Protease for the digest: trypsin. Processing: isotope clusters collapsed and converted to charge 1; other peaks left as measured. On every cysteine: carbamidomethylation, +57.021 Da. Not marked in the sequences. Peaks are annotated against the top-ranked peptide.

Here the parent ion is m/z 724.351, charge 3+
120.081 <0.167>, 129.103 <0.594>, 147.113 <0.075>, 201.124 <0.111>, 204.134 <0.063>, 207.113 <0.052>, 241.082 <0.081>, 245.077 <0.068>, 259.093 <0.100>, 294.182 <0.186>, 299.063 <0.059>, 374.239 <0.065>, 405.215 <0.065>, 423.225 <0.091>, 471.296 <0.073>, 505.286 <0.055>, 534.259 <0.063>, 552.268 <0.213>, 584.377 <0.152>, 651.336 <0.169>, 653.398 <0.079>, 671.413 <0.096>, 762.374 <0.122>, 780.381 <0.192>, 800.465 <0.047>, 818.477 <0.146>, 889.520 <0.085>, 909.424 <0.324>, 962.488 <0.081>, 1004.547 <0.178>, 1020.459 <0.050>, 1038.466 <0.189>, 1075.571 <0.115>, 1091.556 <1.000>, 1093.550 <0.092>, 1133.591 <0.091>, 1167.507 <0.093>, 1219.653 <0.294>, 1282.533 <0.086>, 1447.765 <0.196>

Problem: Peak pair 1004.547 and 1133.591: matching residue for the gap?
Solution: The gap equals 129.044 and corresponds to glutamate (E), which has a residue mass of 129.043.

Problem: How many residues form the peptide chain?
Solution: 18 residues.

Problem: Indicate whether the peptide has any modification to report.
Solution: No, nothing to report.

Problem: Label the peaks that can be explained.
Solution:
ion	m/z
y1	147.113
y2	294.182
y3	423.225
y4	552.268
y5	651.336
y6	780.381
y7	909.424
y8	1038.466
y9	1167.507
y10	1282.533
b4	471.296
b5	584.377
b6	671.413
b7	818.477
b8	889.520
b9	1004.547
b10	1133.591
y1-H2O	129.103
y3-H2O	405.215
y4-H2O	534.259
y6-H2O	762.374
y8-H2O	1020.459
b6-H2O	653.398
b7-H2O	800.465
internal LS	201.124
internal EE-H2O	241.082
internal DE	245.077
internal EE	259.093
immonium F	120.081

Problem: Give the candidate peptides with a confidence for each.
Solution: KTQLLSFADEEEEVEEFK, probability 99%

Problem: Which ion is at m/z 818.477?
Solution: The peak at m/z 818.477 is b7: the first 7 residues (KTQLLSF), charge 1+.

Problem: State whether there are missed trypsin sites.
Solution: The peptide has 1, after K1.

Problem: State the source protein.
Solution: PAX3- and PAX7-binding protein 1-like (LOC113493050, A0A7E5VEB0, Trichoplusia ni), residues 47 to 64.